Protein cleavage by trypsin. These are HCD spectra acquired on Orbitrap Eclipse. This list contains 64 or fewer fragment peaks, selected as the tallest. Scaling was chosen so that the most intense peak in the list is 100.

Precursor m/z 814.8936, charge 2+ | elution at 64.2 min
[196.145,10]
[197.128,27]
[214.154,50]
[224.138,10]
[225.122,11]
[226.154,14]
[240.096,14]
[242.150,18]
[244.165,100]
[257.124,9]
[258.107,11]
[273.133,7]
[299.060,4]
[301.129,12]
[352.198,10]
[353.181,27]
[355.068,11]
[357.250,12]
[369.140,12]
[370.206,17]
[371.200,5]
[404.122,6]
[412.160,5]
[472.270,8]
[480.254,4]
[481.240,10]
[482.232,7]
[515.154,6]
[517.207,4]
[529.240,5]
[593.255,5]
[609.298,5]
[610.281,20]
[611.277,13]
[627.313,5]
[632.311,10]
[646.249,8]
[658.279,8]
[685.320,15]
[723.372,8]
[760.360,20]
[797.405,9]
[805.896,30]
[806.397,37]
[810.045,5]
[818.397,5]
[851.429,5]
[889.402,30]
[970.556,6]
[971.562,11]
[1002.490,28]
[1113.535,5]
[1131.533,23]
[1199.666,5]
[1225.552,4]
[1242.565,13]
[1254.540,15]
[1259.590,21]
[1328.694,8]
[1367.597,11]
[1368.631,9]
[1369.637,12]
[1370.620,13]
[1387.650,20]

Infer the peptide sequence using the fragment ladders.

With a charge of 2+, the precursor at m/z 814.8936 amounts to 1627.773 Da as a neutral molecule.

y ions, from the C-terminus, starting at water plus a proton (19.018):
y2 244.165: +225.147 = a gap that may be K + P (this step gives no order)
y3 357.250: +113.085 = L/I
y4 472.270: +115.020 = D
y5 632.311: +160.041 = C(+57.02)
y6 760.360: +128.049 = Q
y7 889.402: +129.042 = E
y8 1002.490: +113.088 = L/I
y9 1131.533: +129.043 = E
y10 1259.590: +128.057 = Q
y11 1387.650: +128.060 = Q
The last y ion falls 241.13 short of MH+, which corresponds to a gap that may be L/I + Q (this step gives no order)

Beginning at a proton (1.007), read the b ions from the N-terminus:
b2 242.150: +241.143 = a gap that may be L/I + Q (this step gives no order)
b3 370.206: +128.056 = Q
b5 627.313: +257.107 = a gap that may be A + W, or E + Q (this step gives no order)

What the steps support is <241.143>QQELEQC(cam)DL<225.147>; they leave the rest open. Each L may be isoleucine.

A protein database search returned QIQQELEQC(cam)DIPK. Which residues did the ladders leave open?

QI weighs 241.143, for the gap of 241.143.
PK weighs 225.148, for the gap of 225.147.
The whole peptide comes to 1627.788 Da, against 1627.773 measured.

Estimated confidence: 99%
What each peak is: 244.17 y2, 214.15 a2, 806.40 p-NH3++, 805.90 p-H2O++, 889.40 y7, 1002.49 y8, 353.18 b3-NH3, 1131.53 y9, 1259.59 y10, 610.28 b5-NH3, 1387.65 y11, 760.36 y6, 242.15 b2, 370.21 b3, 685.32 y11-H2O++, 1254.54 b10-H2O, 226.15 y2-H2O, 240.10 internal QE-H2O, 1370.62 y11-NH3, 1242.57 y10-NH3, 357.25 y3, 1369.64 y11-H2O, 225.12 b2-NH3, 258.11 internal QE, 224.14 b2-H2O, 352.20 b3-H2O, 481.24 b4-NH3, 632.31 y5, 257.12 internal QQ, 472.27 y4, 723.37 b6-NH3, 404.12 internal QC(cam)D, 1113.54 y9-H2O, 851.43 b7-H2O, 627.31 b5, 609.30 b5-H2O, 517.21 internal QC(cam)DI, 480.25 b4-H2O